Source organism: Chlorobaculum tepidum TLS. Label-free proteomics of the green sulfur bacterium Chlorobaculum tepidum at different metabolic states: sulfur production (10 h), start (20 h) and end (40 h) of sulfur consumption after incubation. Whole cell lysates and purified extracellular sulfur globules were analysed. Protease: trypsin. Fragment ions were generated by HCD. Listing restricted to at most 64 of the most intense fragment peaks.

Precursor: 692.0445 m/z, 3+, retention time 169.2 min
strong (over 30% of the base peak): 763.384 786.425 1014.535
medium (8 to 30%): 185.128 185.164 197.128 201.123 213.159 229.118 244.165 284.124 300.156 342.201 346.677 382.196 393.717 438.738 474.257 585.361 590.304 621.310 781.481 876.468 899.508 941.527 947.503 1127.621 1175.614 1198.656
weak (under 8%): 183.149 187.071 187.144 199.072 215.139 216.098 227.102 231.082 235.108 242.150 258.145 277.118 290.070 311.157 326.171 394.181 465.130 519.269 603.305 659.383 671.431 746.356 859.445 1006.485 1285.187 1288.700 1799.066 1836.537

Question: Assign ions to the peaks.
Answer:
y4: 519.269
y5: 590.304
y7: 786.425
y7++: 393.717
y8: 899.508
y9: 1014.535
y10: 1127.621
y11: 1198.656
b4: 394.181
b6: 621.310
b6++: 311.157
b7++: 346.677
b8: 763.384
b8++: 382.196
b9: 876.468
b9++: 438.738
b10: 947.503
b10++: 474.257
b12: 1175.614
b13: 1288.700
b6-H2O: 603.305
b8-NH3: 746.356
b9-NH3: 859.445
int(AL): 185.128
int(PV): 197.128
int(LD-CO): 201.123
int(LD): 229.118
int(ALD): 300.156
int(DLP): 326.171
int(LDL): 342.201

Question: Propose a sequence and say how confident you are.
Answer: {"HANALNAAIALDLPVAGTWR": "99%"}